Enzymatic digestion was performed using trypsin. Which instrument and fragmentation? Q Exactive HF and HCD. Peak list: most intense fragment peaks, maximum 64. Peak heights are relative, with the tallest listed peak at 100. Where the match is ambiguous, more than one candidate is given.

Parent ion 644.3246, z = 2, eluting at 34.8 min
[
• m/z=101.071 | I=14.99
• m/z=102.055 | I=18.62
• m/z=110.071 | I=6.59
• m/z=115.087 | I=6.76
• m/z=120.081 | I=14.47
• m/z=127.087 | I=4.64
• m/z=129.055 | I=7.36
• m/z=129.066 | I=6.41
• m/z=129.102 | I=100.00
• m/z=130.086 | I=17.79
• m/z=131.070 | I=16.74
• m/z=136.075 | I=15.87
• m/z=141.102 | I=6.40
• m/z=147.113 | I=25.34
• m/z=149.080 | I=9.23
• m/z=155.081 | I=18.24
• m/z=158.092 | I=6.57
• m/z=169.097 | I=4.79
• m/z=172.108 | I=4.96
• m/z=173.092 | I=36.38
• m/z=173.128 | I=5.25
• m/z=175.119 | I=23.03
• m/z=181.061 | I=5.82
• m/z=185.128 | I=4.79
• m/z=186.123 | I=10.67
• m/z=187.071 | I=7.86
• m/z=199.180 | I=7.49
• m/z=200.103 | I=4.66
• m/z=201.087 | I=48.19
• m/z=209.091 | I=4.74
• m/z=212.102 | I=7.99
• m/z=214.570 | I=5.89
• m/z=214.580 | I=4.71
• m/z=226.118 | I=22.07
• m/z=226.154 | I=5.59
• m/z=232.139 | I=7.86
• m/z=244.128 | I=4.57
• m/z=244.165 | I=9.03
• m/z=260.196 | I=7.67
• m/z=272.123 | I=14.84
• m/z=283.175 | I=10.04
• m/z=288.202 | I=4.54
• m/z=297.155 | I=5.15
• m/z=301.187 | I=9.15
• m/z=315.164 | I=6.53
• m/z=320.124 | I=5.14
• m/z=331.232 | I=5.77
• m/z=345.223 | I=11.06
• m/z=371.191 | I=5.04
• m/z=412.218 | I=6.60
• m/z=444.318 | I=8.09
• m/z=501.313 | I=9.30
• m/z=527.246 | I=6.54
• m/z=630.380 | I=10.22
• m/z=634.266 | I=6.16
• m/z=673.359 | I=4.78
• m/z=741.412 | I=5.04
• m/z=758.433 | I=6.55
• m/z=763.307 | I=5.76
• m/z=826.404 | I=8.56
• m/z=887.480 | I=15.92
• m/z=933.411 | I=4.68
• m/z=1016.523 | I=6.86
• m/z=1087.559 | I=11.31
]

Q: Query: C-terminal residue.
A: Lysine, i.e. K.

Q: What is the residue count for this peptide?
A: A total of 12 residues.

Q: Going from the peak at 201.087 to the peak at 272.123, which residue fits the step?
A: The peaks are 71.036 apart, matching alanine (A) with residue mass 71.037.

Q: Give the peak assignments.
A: imm. Q = 101.071, imm. E = 102.055, y1-H2O = 129.102, y1-NH3 = 130.086, y1 = 147.113, a2 = 173.092, b2 = 201.087, a3 = 244.128, y2 = 260.196, b3 = 272.123, y3 = 331.232, int. GELA = 371.191, y4 = 444.318, y6 = 630.380, y7-NH3 = 741.412, y7 = 758.433, y8 = 887.480, y9 = 1016.523, y10 = 1087.559

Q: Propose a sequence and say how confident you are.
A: AEAEEQGELAIK
Match confidence: very high, 99%
Other candidates: -

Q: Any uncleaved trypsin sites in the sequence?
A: There are none.